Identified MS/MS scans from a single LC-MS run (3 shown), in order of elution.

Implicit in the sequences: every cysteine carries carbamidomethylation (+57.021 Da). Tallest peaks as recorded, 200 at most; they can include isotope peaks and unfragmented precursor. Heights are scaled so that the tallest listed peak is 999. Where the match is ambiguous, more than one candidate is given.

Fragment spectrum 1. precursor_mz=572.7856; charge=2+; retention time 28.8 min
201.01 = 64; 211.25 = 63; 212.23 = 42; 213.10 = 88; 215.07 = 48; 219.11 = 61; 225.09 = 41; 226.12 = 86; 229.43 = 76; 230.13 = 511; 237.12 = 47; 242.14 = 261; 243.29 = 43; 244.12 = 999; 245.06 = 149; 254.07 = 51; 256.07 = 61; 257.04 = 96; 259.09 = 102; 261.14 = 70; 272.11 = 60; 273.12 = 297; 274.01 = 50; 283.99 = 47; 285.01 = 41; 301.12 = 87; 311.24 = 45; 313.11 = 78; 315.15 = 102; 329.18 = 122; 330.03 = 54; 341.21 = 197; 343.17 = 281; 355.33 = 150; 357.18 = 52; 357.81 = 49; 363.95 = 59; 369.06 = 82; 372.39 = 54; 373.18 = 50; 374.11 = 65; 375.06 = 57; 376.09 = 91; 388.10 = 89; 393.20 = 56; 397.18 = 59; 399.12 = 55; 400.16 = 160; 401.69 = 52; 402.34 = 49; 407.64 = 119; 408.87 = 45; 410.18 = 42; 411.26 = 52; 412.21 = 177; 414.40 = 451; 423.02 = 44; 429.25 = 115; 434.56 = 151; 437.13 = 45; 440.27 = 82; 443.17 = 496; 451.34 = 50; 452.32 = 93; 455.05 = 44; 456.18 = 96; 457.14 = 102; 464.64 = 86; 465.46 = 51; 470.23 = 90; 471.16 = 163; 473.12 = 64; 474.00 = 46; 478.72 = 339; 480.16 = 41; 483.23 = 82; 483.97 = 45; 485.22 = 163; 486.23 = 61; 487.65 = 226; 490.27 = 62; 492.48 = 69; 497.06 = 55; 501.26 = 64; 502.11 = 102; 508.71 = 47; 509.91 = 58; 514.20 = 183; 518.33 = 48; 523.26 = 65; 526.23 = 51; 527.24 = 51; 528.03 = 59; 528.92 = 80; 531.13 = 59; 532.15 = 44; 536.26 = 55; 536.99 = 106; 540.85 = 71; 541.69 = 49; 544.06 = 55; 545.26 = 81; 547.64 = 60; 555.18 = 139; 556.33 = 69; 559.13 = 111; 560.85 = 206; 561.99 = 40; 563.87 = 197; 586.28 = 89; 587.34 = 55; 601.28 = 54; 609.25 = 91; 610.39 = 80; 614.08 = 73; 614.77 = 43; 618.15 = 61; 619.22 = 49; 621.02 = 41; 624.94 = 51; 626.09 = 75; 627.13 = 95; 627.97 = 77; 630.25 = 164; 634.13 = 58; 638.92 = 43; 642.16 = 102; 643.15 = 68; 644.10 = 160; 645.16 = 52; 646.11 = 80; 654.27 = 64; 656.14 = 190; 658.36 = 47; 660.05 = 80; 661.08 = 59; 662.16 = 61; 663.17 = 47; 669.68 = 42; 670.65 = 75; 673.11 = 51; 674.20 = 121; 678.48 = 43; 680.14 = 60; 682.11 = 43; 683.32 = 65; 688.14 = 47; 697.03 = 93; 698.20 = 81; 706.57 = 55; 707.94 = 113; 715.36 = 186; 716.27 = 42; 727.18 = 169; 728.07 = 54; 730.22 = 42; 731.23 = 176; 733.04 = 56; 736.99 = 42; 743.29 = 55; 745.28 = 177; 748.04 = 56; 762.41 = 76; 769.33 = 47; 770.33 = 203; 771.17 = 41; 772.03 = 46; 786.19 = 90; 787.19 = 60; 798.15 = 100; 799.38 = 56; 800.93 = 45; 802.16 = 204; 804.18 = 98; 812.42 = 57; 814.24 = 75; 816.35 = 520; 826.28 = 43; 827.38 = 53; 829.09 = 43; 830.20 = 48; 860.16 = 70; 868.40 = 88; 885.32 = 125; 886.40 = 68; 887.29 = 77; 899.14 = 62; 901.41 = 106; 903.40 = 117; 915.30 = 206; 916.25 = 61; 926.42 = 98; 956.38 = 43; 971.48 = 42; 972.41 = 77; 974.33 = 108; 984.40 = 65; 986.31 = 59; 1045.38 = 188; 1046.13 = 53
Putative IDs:
1. DQGPM[Oxidation]VSAPVK (95%)
Calculated mass: 1143.5594 Da; Error: -2.4 ppm; Intensity explained: 17%; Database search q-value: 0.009; Taxon: Homo sapiens; Observed mass: 1143.557 Da; Order not shown by the fragments: D1-Q2, P4-M5, P9-K11
Fragment matches: [(244.12, "b2"), (414.40, "y4"), (273.12, "a3"), (343.17, "y3"), (802.16, "b8"), (563.87, "prec-H2O(2+)"), (731.23, "b7"), (644.10, "b6"), (901.41, "y9"), (627.13, "b6-NH3"), (301.12, "b3"), (226.12, "b2-H2O"), (545.26, "b5"), (501.26, "y5"), (645.16, "b6 M+1"), (283.99, "b3-NH3")]

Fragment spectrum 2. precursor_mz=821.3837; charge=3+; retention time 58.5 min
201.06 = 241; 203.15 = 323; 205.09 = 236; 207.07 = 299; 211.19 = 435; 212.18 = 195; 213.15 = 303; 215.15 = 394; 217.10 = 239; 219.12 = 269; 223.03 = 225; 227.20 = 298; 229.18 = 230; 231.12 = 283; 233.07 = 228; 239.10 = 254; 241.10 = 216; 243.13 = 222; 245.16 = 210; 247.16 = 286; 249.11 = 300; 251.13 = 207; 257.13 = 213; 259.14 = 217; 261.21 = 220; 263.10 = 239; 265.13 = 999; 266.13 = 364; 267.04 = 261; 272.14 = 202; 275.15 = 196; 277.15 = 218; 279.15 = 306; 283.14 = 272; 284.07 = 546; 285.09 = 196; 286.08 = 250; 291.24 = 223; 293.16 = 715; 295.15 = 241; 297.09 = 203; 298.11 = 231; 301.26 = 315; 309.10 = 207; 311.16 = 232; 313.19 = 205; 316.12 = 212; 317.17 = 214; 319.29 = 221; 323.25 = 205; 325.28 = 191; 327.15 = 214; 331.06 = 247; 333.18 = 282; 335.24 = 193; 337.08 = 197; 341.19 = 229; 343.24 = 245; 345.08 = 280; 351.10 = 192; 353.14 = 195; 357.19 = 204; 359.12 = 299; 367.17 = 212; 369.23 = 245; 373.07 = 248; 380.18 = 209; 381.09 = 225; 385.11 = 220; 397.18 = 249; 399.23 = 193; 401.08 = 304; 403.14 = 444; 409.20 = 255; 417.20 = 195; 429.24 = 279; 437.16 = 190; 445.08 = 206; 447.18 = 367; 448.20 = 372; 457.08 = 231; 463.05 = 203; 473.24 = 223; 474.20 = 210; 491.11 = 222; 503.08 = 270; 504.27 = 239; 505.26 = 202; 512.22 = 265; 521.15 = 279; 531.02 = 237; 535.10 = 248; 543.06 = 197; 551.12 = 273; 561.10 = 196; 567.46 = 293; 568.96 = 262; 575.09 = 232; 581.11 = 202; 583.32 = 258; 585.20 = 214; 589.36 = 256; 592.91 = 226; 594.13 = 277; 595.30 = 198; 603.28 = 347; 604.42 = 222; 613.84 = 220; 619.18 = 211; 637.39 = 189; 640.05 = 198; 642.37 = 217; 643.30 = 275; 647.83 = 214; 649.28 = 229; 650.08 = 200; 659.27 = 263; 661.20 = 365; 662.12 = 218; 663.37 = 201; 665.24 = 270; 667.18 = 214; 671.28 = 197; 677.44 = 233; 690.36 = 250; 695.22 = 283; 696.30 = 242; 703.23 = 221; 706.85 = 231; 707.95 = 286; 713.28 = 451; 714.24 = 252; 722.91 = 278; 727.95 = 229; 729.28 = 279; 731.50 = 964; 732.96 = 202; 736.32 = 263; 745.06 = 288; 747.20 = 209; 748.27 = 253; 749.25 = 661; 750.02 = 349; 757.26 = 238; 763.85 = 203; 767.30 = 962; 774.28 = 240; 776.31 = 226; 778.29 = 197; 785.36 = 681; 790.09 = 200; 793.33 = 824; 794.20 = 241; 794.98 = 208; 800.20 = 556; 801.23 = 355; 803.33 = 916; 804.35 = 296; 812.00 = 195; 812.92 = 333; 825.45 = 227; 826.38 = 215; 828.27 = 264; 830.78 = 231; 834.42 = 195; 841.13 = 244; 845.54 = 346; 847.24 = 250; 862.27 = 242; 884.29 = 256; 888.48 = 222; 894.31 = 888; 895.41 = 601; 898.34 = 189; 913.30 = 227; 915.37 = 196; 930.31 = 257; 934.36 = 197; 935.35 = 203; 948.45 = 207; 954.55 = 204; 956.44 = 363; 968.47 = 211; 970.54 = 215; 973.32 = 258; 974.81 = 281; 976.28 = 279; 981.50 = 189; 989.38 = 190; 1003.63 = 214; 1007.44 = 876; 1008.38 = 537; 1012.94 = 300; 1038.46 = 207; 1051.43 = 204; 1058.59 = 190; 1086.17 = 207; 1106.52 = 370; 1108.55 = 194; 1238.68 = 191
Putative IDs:
1. YESEWTNEVSMVLTGAAFYHK (99%)
Calculated mass: 2461.1260 Da; Error: +1.3 ppm; Intensity explained: 15%; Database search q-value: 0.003; Taxon: Homo sapiens; Observed mass: 2461.129 Da; Order not shown by the fragments: S3-W5, T6-M11, A17-F18, H20-K21
Fragment matches: [(265.13, "a2"), (767.30, "y20(3+)"), (894.31, "y8"), (1007.44, "y9"), (793.33, "y7"), (293.16, "b2"), (895.41, "y8 M+1"), (284.07, "y2"), (1106.52, "y10"), (447.18, "y3"), (695.22, "b5"), (665.24, "y5"), (736.32, "y6"), (794.20, "y7 M+1"), (491.11, "b4-H2O")]

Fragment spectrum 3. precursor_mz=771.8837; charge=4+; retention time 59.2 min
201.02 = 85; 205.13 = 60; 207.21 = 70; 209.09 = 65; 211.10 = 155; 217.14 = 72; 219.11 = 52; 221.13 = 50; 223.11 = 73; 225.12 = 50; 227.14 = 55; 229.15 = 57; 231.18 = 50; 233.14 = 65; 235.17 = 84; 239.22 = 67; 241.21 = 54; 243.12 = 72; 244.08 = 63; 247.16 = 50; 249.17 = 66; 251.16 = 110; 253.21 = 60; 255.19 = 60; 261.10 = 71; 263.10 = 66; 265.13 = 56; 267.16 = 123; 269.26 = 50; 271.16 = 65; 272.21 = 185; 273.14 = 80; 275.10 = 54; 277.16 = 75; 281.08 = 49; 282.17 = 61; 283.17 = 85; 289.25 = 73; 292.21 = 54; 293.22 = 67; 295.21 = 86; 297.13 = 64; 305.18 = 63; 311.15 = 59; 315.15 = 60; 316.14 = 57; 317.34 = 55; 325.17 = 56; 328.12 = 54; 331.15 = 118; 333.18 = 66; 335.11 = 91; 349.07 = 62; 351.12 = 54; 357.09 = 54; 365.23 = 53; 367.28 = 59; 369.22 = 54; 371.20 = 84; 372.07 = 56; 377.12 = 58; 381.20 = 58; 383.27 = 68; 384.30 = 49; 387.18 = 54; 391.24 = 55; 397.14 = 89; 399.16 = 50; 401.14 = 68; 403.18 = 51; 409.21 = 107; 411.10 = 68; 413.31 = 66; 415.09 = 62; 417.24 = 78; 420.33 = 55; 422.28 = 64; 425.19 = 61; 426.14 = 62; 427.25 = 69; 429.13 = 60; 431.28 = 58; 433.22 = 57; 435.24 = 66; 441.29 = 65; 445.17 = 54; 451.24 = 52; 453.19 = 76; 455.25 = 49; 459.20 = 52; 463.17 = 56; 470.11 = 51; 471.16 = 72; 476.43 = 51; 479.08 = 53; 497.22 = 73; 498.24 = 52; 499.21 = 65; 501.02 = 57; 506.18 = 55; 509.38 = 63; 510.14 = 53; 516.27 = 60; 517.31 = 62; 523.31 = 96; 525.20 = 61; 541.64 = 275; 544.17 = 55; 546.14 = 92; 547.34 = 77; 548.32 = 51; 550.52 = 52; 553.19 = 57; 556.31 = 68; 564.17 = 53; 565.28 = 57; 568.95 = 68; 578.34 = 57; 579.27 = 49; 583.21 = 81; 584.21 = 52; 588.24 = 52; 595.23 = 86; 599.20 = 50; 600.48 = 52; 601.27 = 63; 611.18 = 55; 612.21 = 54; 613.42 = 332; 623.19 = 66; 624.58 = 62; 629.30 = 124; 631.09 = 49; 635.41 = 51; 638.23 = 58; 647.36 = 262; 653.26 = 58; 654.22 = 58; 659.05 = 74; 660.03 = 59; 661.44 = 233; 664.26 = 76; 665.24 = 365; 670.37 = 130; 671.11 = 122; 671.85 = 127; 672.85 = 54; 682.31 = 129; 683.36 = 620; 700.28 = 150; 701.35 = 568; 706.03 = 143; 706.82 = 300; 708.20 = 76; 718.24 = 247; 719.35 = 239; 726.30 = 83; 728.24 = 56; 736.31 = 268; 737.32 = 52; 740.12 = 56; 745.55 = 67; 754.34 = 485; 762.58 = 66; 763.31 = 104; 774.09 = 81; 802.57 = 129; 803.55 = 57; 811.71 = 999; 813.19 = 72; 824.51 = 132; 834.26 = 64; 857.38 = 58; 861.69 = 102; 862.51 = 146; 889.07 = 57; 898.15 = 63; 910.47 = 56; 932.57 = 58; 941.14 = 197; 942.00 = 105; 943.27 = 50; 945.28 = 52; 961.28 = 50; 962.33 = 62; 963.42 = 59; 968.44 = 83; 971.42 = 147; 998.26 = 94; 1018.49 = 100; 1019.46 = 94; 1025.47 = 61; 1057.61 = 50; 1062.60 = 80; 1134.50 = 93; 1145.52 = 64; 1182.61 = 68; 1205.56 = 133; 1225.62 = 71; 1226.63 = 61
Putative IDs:
1. ASSYSPAVAASSAPATHTSYSEGPAAPAPKPR (99%)
Calculated mass: 3083.4948 Da; Error: +3.5 ppm; Intensity explained: 16%; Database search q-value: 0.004; Taxon: Homo sapiens; Observed mass: 3083.506 Da; Order not shown by the fragments: A1-Y4, S5-A7, A10-A13, A15-S21, G23-A25, P27-A28, P29-K30, P31-R32
Fragment matches: [(701.35, "b16-H2O(2+)"), (665.24, "y6"), (613.42, "y18(3+)"), (736.31, "y7"), (647.36, "y6-H2O"), (718.24, "y7-H2O"), (272.21, "y2"), (409.21, "b4"), (763.31, "b8"), (998.26, "b21(2+)"), (968.44, "y19(2+)"), (1062.60, "b22(2+)"), (664.26, "b7"), (497.22, "y4"), (834.26, "b9"), (737.32, "y7 M+1")]

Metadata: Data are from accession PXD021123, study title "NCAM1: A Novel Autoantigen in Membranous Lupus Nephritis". organism=Homo sapiens. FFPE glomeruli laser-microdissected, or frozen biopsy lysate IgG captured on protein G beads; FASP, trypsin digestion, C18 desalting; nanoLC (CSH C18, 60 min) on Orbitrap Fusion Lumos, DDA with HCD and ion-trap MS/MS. Enzyme used for proteolysis: trypsin. The measurements were made on Orbitrap Fusion Lumos. Low-resolution MS/MS; allow 0.5 m/z on fragment masses.